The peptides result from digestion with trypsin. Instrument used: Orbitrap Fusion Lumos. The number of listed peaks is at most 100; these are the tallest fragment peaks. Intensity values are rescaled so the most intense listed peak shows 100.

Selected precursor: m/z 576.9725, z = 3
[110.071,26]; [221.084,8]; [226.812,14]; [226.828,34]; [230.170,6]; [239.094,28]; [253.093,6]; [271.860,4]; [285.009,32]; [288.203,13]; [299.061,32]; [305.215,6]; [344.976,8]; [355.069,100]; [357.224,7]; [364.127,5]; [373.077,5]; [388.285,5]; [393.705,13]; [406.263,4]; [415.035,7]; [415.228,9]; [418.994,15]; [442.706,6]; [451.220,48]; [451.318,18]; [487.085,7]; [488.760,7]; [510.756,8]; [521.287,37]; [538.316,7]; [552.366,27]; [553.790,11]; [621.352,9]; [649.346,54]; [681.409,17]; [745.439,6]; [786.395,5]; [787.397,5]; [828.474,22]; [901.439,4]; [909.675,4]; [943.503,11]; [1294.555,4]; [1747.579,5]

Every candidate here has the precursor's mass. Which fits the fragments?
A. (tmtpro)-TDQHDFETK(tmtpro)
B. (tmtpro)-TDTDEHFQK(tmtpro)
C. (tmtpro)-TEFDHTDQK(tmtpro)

A, (tmtpro)-TDQHDFETK(tmtpro).

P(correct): 99%
Peak labels: immonium H at 110.071; internal HD at 253.093; intact tag at 305.215; b4++ at 393.705; b1+ at 406.263; b5-NH3++ at 442.706; b5++ at 451.220; y1+ at 451.318; b2+ at 521.287; y2+ at 552.366; a3+ at 621.352; b3+ at 649.346; y3+ at 681.409; y4+ at 828.474; b5+ at 901.439; y5+ at 943.503